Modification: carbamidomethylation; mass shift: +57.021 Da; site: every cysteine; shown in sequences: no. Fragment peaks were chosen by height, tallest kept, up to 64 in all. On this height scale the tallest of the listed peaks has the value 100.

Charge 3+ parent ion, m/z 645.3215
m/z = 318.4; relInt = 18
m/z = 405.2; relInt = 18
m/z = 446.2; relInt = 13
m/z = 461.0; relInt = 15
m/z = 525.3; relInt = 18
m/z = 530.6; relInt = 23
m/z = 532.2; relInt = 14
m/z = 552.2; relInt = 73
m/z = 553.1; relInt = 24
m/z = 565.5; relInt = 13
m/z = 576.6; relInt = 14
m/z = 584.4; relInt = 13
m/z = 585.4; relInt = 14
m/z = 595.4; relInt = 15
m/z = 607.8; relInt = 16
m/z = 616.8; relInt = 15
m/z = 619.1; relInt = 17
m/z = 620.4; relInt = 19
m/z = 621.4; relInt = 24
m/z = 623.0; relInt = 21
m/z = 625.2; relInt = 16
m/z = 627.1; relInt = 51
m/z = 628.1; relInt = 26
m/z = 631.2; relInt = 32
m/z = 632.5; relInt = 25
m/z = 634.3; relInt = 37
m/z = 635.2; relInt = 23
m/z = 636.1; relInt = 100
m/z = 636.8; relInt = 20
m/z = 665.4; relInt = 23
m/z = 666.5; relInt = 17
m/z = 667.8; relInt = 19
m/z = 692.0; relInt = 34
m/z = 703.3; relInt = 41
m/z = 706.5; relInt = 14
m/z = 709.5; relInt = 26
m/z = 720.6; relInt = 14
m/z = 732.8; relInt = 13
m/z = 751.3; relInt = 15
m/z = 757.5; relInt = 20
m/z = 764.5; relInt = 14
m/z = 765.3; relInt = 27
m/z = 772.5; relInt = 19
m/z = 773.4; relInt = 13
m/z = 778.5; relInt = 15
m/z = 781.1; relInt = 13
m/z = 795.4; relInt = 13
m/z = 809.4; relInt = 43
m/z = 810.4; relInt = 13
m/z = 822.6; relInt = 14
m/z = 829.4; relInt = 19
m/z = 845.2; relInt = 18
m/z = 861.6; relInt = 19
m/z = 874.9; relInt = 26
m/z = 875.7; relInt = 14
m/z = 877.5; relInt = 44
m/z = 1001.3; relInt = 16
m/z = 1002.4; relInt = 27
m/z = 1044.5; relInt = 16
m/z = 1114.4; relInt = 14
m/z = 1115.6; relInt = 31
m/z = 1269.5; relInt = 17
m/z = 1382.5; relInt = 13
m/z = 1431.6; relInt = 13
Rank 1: GQMEAWDGPALLLFSNGK (confidence 99%)
Modified residues: none | Molecular formula: C87H132N22O26S | Calculated monoisotopic mass: 1932.9404 Da | Intensity explained: 31% | Protein: glutamate synthase (ferredoxin) (KP509_38G027700, A0A8T2Q2J3) | Species: Ceratopteris richardii | Residues whose order the peaks leave open: G1-Q2, M3-E4, D7-G8, P9-L11, N16-K18
Annotated peaks: 318.4 is y3; 405.2 is y4; 446.2 is b4; 530.6 is y10(2+); 552.2 is y5; 553.1 is y5 isotope; 616.8 is y12(2+); 665.4 is y6; 692.0 is b13(2+); 703.3 is b6; 709.5 is y13(2+); 765.3 is b14(2+); 778.5 is y7; 809.4 is y15(2+) or b15(2+); 874.9 is y16(2+); 1269.5 is b12; 1382.5 is b13

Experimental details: Organism(s): Ceratopteris richardii. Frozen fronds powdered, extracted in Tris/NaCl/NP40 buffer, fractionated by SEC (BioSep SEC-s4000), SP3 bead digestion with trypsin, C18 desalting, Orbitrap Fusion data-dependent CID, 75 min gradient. Sample conditions: run type: fraction series; material: frond extract; extract: native extract, size exclusion chromatography. Protease: trypsin. The spectra were recorded on Orbitrap Fusion. The fragment scans are low resolution (about ±0.5 m/z).